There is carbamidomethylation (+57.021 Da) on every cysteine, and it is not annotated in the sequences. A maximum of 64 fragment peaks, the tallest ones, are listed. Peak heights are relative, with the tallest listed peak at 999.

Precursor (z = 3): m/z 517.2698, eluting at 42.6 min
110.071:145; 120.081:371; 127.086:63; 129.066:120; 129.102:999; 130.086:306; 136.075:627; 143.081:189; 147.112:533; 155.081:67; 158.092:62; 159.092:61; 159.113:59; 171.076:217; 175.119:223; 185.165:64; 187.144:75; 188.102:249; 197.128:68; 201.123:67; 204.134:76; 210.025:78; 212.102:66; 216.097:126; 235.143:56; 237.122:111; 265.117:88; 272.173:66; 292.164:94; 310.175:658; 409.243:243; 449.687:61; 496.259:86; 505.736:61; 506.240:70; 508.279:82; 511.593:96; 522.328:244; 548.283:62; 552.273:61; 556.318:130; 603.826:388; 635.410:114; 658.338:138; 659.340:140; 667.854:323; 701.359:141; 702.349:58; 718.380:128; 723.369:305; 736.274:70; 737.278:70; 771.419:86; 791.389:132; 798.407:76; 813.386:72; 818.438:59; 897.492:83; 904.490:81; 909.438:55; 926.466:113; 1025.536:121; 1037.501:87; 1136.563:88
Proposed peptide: NTQGRDNELLVYK
Est. probability: 0.99
Calculated monoisotopic mass: 1548.7896 Da | From protein: Serum amyloid P-component (APCS, P02743) | Organism: Homo sapiens
Fragment ions: 129.102 is y1-18, 310.175 is y2, 136.075 is imm Y, 147.112 is y1, 603.826 is y10^2, 667.854 is y11^2, 130.086 is y1-17, 188.102 is a2, 522.328 is y4, 409.243 is y3, 659.340 is y11-17^2, 718.380 is y12^2, 216.097 is b2, 635.410 is y5, 511.593 is precursor-17^3, 292.164 is y2-18, 506.240 is b9-18^2 13C, 505.736 is b9-18^2, 449.687 is b8-17^2, 702.349 is b12^2

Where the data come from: The sample under study is from Homo sapiens. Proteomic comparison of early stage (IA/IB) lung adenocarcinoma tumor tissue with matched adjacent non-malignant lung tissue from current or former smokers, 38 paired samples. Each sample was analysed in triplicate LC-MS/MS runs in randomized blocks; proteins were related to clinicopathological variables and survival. Frag. method: HCD.